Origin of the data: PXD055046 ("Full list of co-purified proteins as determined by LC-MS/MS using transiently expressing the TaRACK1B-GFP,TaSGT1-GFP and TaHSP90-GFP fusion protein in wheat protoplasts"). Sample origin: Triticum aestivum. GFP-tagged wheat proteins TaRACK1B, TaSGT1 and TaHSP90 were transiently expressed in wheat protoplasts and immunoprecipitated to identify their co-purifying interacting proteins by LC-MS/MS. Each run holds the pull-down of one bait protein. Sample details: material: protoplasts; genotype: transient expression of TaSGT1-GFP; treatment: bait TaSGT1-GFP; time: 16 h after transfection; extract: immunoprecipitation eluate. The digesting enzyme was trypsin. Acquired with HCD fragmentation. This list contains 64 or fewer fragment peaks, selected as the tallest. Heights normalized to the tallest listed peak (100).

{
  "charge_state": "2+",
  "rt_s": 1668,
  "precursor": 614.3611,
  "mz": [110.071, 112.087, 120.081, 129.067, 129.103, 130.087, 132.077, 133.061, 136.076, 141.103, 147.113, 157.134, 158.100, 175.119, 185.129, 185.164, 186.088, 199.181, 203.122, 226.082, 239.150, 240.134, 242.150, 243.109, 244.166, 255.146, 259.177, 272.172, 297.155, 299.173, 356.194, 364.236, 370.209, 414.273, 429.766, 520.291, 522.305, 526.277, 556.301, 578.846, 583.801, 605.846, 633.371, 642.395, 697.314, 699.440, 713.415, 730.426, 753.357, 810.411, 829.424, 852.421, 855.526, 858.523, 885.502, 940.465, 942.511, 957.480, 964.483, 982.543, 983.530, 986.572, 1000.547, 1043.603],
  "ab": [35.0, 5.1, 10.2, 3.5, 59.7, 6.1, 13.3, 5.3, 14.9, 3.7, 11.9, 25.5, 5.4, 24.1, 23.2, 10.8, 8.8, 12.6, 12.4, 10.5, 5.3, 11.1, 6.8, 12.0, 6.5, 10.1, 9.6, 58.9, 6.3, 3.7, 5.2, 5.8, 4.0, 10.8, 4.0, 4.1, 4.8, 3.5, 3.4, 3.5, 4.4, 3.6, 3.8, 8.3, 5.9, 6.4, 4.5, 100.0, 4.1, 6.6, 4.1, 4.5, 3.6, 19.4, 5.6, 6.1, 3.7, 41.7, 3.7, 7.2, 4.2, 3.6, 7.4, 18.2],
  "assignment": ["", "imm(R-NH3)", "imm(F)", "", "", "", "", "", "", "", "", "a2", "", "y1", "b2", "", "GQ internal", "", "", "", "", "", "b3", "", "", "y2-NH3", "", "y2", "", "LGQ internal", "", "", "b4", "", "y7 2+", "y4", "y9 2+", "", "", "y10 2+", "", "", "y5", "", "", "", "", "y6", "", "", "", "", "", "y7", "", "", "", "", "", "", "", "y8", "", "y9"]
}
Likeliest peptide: ALGQKPLTFPR
ID confidence: 99%
Formula: C57H94N16O14; Monoisotopic mass: 1226.7135 Da; Precursor error: -4.8 ppm; Matched intensity: 45%; Bond coverage: 9 of 10; Measured neutral mass: 1226.708 Da; Order taken from the database: T8-F9